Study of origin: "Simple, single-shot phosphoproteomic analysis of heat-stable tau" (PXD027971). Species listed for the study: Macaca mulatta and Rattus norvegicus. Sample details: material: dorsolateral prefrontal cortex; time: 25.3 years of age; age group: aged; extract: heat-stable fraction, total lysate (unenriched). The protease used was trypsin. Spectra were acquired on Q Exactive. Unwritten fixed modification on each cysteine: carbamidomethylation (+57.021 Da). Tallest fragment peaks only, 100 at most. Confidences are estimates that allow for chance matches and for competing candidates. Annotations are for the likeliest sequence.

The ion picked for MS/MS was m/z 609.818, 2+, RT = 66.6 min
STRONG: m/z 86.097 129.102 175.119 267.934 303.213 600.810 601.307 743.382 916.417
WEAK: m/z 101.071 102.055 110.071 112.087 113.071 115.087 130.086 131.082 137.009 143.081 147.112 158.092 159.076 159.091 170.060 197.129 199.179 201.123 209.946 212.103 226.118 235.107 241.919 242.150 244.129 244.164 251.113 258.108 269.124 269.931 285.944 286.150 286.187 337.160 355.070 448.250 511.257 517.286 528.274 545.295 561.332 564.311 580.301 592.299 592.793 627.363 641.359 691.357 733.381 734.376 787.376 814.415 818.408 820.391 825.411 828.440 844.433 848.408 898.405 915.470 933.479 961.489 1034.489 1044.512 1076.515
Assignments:
y1 +R: 175.119
y2 +K: 303.213
y5 +LCD: 691.357
y6 +E: 820.391
y7 +L: 933.479
y8²⁺ +R: 545.295
b2 +ER: 286.150
b4 +LE: 528.274
b5 +L: 641.359
b7 +CD: 916.417
b8 +K: 1044.512
y1-NH3: 158.092
y2-NH3: 286.187
y7-H2O: 915.470
b2-NH3: 269.124
b7-H2O: 898.405
a1: 102.055
prec-H2O²⁺: 600.810
prec-NH3²⁺: 601.307
internal DK: 244.129
imm. L/I: 86.097
imm. R-NH3: 112.087
Match: ERLELCDKR
Confidence: very strong
Modifications: only the fixed ones
Explained intensity: 62%
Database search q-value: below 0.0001
Measured neutral mass: 1217.621 Da
Order not shown by the fragments: C6-D7
Apparently also in the isolation window: AADLDGDLTATR, 2+, precursor 609.80. Ions: b2 143.081, b3 258.108, y4 448.250, y5 561.332, y7 733.381, y8 848.408, y9 961.489, y10 1076.515